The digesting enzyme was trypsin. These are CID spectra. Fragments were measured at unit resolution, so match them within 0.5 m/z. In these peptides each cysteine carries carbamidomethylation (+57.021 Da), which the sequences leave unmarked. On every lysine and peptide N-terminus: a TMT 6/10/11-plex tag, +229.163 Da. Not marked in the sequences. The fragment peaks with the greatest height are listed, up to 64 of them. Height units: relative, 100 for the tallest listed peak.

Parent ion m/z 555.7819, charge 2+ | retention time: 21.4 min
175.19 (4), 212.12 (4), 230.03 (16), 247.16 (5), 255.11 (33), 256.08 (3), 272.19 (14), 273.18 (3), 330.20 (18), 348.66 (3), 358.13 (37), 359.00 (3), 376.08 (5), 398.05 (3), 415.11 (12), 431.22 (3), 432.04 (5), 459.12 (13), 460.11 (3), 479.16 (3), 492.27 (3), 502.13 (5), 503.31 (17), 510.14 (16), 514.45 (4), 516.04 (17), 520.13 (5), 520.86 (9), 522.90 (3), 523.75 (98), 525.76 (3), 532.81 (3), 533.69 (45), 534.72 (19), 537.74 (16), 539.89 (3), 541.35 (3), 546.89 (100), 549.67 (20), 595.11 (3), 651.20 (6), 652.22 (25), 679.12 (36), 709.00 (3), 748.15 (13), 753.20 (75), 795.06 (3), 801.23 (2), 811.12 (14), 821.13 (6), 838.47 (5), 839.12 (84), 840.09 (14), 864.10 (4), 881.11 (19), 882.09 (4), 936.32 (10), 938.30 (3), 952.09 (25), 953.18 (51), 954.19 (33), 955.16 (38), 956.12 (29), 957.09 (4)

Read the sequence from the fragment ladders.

The neutral mass of the precursor (m/z 555.7819, 2+) is 1109.549 Da.

y series, reading in from the C-terminus, initial value water plus a proton (19.018):
y2 272.19: +253.17 = possibly P + R
y3 432.04: +159.85 = C(+57.02)
y4 595.11: +163.07 = Y
y5 652.22: +57.11 = G
y6 753.20: +100.98 = T
Difference between MH+ and the last y ion: 357.36 = Q with the terminal +229.16

b-ion series, N-terminus onward, starting at 1.007 (a proton):
b1 358.13: +357.12 = Q with the terminal +229.16
b2 459.12: +100.99 = T
b3 516.04: +56.92 = G
b4 679.12: +163.08 = Y
b5 839.12: +160.00 = C(+57.02)
b6 936.32: +97.20 = P
Subtracting water and the last b ion from MH+: 156.23 = R

It matches QTGYCPR, which is 1109.549 Da by calculation.

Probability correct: 99%
Matched peaks:
272.19	y2
330.20	a1
358.13	b1
359.00	b1 isotope
415.11	y3-NH3
431.22	a2
432.04	y3
459.12	b2
460.11	b2 isotope
516.04	b3
546.89	prec-H2O 2+
595.11	y4
651.20	a4
652.22	y5
679.12	b4
753.20	y6
821.13	b5-H2O
839.12	b5
840.09	b5 isotope
936.32	b6